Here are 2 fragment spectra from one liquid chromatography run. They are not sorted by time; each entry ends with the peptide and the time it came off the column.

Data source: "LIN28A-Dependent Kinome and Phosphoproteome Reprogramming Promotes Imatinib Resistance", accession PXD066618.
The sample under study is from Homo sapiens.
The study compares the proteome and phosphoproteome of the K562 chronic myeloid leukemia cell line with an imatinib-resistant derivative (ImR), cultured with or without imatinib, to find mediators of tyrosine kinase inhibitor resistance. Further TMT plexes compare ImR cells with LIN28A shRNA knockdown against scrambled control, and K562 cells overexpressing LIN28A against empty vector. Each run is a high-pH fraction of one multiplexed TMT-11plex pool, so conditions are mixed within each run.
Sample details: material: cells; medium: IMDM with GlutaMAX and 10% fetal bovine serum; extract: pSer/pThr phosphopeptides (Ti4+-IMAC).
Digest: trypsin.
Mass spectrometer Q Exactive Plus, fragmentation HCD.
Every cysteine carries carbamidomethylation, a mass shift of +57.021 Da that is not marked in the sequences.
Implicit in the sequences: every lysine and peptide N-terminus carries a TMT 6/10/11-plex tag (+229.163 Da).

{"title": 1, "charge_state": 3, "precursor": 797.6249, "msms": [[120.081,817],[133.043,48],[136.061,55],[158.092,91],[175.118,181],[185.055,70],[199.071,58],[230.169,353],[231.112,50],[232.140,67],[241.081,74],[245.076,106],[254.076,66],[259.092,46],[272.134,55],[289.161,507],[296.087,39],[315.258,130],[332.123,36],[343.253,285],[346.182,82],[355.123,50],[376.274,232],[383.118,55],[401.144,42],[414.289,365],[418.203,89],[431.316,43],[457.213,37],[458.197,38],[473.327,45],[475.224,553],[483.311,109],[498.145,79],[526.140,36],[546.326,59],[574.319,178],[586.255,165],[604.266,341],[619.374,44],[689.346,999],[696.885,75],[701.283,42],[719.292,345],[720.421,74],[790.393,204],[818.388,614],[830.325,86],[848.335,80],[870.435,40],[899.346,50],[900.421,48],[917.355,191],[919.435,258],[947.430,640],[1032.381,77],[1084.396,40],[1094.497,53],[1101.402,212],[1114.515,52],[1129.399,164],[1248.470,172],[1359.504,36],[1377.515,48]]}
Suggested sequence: IACDEEFS[+79.9663]DS[+79.9663]EDEGEGGR
Confidence: confident
Alternative assignments: none
Ion assignments: 689.346 b4 | 120.081 Imm-F | 947.430 b6 | 818.388 b5 | 475.224 y5 | 289.161 y3 | 414.289 b2 | 230.169 cleaved tag | 719.292 y7 | 604.266 y6 | 343.253 b1 | 919.435 a6 | 790.393 a5 | 917.355 y9-H3PO4 | 175.118 y1 | 574.319 b3 | 586.255 y6-H2O | 315.258 a1 | 245.076 internal-DE | 158.092 y1-NH3 | 418.203 y4 | 830.325 y8-H2O | 848.335 y8 | 1032.381 y10-H3PO4 | 241.081 internal-EE-H2O | 232.140 y2 | 546.326 a3 | 272.134 y3-NH3 | 1094.497 b7 | 133.043 Imm-C(cam) | 259.092 internal-EE | 701.283 y7-H2O | 458.197 y5-NH3 | 457.213 y5-H2O
tR = 93.4 min

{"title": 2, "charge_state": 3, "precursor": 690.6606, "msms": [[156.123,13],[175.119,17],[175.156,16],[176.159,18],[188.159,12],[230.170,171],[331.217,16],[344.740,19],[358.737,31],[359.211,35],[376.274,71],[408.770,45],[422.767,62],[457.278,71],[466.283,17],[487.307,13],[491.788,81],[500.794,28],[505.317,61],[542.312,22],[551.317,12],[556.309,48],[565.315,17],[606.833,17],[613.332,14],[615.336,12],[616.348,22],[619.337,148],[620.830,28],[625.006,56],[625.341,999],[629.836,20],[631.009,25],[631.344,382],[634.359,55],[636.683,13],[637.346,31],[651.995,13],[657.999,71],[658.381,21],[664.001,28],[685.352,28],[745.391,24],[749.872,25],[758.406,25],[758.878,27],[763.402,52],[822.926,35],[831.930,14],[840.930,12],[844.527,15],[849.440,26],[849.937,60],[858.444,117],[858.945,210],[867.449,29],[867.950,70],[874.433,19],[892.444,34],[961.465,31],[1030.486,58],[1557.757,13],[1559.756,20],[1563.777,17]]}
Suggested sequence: EKQS[+79.9663]S[+79.9663]EEEEK
Confidence: confident
Alternative assignments: none
Ion assignments: 230.170 cleaved tag | 457.278 b4-H3PO4++ | 657.999 prec-H3PO4+++ | 376.274 y1 | 422.767 b3++ | 505.317 y2 | 634.359 y3 | 763.402 y4 | 359.211 b1 | 892.444 y5 | 961.465 y6-H3PO4 | 358.737 b2++ | 745.391 y4-H2O | 616.348 y3-H2O | 874.433 y5-H2O | 331.217 a1 | 844.527 b3 | 487.307 y2-H2O
tR = 58.6 min